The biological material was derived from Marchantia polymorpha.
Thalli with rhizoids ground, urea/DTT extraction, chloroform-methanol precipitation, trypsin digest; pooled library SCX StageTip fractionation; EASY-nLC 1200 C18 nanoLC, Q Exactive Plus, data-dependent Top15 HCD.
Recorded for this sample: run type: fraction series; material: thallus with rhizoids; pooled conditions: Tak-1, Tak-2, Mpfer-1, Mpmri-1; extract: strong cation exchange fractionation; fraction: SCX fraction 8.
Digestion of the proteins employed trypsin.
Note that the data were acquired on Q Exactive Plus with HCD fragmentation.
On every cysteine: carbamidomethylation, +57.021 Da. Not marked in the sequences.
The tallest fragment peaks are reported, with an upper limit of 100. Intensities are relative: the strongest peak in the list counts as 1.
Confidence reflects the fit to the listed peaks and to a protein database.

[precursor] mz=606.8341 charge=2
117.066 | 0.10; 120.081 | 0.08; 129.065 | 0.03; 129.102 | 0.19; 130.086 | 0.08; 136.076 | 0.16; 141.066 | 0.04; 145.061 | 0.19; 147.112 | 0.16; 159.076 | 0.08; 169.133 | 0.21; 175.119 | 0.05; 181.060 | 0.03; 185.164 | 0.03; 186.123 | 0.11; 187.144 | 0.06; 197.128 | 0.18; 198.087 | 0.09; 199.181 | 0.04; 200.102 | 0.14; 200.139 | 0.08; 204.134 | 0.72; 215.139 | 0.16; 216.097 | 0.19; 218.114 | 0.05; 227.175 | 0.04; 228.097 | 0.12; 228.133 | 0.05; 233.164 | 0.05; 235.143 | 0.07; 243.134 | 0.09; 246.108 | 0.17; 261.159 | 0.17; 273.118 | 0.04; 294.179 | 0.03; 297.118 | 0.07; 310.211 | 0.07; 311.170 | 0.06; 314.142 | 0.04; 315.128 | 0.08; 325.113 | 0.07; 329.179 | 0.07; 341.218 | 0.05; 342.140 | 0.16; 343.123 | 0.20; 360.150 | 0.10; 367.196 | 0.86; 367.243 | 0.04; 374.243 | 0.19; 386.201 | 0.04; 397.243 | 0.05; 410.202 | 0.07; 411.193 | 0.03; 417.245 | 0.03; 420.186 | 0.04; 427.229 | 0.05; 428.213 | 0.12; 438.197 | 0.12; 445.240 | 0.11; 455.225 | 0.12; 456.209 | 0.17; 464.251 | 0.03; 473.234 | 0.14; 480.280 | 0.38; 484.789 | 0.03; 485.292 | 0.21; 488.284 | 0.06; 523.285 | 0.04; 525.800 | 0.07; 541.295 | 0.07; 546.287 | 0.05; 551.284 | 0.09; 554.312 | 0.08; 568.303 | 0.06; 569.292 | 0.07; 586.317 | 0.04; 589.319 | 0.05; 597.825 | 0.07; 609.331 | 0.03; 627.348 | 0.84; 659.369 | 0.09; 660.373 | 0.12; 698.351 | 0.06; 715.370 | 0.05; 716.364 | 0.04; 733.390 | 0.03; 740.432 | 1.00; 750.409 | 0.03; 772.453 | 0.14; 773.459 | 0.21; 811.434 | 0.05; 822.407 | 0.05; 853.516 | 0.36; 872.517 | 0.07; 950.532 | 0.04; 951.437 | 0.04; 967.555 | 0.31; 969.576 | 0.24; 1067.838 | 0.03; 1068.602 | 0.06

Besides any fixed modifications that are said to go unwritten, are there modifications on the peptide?
Nope.

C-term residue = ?
Residue: lysine (K).

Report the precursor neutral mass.
Result 1211.654 Da; calc: (m/z − 1.00728) × 2.

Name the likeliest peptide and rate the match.
SGTNLLFLYGK
P(correct): 99%

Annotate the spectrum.
740.432 (y6), 367.196 (y3), 627.348 (y5), 204.134 (y2), 480.280 (y4), 853.516 (y7), 967.555 (y8), 343.123 (b4-NH3), 216.097 (TN internal), 129.102 (y1-H2O), 145.061 (b2), 374.243 (LLF internal), 456.209 (b5-NH3), 246.108 (b3), 261.159 (LF internal), 147.112 (y1), 136.076 (immonium Y), 342.140 (b4-H2O), 473.234 (b5), 455.225 (b5-H2O), 228.097 (b3-H2O), 186.123 (y2-H2O), 445.240 (a5), 117.066 (a2), 360.150 (b4), 198.087 (TN-H2O internal), 554.312 (y10-H2O++), 159.076 (GT internal), 200.139 (NL-CO internal), 120.081 (immonium F), 130.086 (y1-NH3), 597.825 (p-H2O++), 525.800 (y9-H2O++), 329.179 (TNL internal), 569.292 (b6-NH3), 311.170 (TNL-H2O internal), 488.284 (NLLF internal), 568.303 (b6-H2O), 1068.602 (y9), 233.164 (LF-CO internal), 218.114 (a3), 341.218 (NLL internal), 715.370 (b7-H2O), 228.133 (NL internal), 227.175 (LL internal), 141.066 (GT-H2O internal), 386.201 (GTNL internal), 199.181 (LL-CO internal), 716.364 (b7-NH3), 586.317 (b6), 950.532 (y8-NH3), 273.118 (GTN internal), 733.390 (b7)

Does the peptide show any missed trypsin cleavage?
The peptide contains none.

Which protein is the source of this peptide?
Glycosyl hydrolase family 88 (AXG93_2153s1000, A0A176WK29), residues 163 to 173; number of other genes with the same peptide: 1.

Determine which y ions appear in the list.
y1, y2, y3, y4, y5, y6, y7, y8 and y9.